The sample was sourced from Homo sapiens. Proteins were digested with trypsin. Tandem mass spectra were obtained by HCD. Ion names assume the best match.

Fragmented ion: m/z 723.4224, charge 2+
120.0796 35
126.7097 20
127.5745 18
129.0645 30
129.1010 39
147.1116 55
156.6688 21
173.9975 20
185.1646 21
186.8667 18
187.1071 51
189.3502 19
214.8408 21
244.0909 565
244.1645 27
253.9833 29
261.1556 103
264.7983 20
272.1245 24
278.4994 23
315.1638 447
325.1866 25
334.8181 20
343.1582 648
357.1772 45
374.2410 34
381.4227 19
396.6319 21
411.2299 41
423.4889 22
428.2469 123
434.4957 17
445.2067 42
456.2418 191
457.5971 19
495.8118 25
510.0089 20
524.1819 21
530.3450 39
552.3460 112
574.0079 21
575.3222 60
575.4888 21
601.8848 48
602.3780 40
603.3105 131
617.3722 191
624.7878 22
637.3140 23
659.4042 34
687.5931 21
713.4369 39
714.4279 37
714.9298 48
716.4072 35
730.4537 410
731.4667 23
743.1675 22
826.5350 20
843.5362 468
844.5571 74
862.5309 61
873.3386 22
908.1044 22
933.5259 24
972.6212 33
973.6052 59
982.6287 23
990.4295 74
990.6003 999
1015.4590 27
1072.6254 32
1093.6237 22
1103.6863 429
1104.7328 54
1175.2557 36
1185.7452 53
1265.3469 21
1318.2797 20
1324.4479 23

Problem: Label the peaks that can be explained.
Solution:
| m/z | ion |
|---|---|
| 120.0796 | imm F |
| 129.0645 | b2 |
| 129.1010 | y1-H2O |
| 147.1116 | y1 |
| 244.0909 | b3 |
| 261.1556 | y2 |
| 272.1245 | internal GDV |
| 315.1638 | a4 |
| 343.1582 | b4 |
| 374.2410 | y3 |
| 428.2469 | a5 |
| 456.2418 | b5 |
| 495.8118 | y8++ |
| 530.3450 | y4 |
| 552.3460 | y9++ |
| 601.8848 | y10++ |
| 603.3105 | b6 |
| 617.3722 | y5 |
| 659.4042 | y11++ |
| 713.4369 | y6-NH3 |
| 714.4279 | p-H2O++ |
| 714.9298 | p-H2O++ iso1 |
| 716.4072 | b7 |
| 730.4537 | y6 |
| 843.5362 | y7 |
| 990.6003 | y8 |
| 1072.6254 | b10 |
| 1103.6863 | y9 |
| 1185.7452 | y10-NH3 |

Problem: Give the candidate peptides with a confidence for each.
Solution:
#1 AGDVIFLLSRINK: 99%

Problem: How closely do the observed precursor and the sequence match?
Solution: Theoretical m/z = 723.4274, thus error = -6.9 ppm.